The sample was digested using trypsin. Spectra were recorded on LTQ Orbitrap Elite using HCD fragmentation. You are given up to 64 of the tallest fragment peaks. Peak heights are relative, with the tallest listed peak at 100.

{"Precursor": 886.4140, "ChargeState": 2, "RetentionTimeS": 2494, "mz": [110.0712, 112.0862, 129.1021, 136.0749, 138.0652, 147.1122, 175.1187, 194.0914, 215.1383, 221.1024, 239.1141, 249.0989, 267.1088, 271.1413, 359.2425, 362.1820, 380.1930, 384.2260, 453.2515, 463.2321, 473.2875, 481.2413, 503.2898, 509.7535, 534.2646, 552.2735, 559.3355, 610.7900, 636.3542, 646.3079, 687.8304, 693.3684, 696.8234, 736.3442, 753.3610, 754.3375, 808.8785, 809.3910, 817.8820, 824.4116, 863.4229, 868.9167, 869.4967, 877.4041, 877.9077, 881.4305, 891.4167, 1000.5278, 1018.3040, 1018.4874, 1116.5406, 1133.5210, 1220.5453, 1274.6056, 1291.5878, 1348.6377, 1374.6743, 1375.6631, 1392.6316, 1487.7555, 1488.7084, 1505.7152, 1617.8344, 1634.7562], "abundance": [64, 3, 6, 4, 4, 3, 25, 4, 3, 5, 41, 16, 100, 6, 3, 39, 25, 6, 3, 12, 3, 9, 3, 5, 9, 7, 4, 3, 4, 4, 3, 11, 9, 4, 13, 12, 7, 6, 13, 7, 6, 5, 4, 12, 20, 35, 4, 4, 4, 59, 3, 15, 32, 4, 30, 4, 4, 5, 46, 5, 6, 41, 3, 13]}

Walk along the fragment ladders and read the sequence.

The precursor at m/z 886.4140, charge 2+, has a neutral mass of 1770.813 Da.

The y ladder begins at 19.018 (water plus a proton) and is read from the C-terminus:
y1 175.1187: +156.1009 = R
y3 359.2425: +184.1238 = a gap consistent with A + L/I
y4 473.2875: +114.0450 = N
y5 636.3542: +163.0667 = Y
y6 693.3684: +57.0142 = G
y7 824.4116: +131.0432 = M
y8 881.4305: +57.0189 = G
y9 1018.4874: +137.0569 = H
y10 1133.5210: +115.0336 = D
y11 1220.5453: +87.0243 = S
y12 1291.5878: +71.0425 = A
y13 1392.6316: +101.0438 = T
y14 1505.7152: +113.0836 = L/I
y15 1634.7562: +129.0410 = E
Mass difference, last y ion to MH+: 137.06 = H

Starting from a proton (1.007), the b series reads from the N-terminus:
b2 267.1088: +266.1015 = a gap consistent with E + H
b3 380.1930: +113.0842 = L/I
b4 481.2413: +101.0483 = T
b5 552.2735: +71.0322 = A
b7 754.3375: +202.0640 = a gap consistent with A + M, or D + S

Together the steps give HELTASDHGMGYN{184.1238}R, with each open stretch written as its mass. Any L could be I.

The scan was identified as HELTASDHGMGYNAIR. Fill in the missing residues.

Gap 184.1238 -> AI (184.121)
Calculated mass 1770.811 Da; observed 1770.813 Da.

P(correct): 0.99
Labelled peaks: {"110.0712": "imm H", "112.0862": "imm R-NH3", "136.0749": "imm Y", "175.1187": "y1", "215.1383": "int. LT", "239.1141": "a2", "249.0989": "b2-H2O", "267.1088": "b2", "359.2425": "y3", "362.1820": "b3-H2O", "380.1930": "b3", "463.2321": "b4-H2O", "473.2875": "y4", "481.2413": "b4", "509.7535": "y9^2", "534.2646": "b5-H2O", "552.2735": "b5", "636.3542": "y5", "693.3684": "y6", "696.8234": "y13^2", "753.3610": "y14^2", "754.3375": "b7", "808.8785": "y15-H2O^2", "817.8820": "y15^2", "824.4116": "y7", "877.4041": "p-H2O^2", "877.9077": "p-NH3^2", "881.4305": "y8", "1018.4874": "y9", "1133.5210": "y10", "1220.5453": "y11", "1291.5878": "y12", "1392.6316": "y13", "1488.7084": "y14-NH3", "1505.7152": "y14", "1634.7562": "y15"}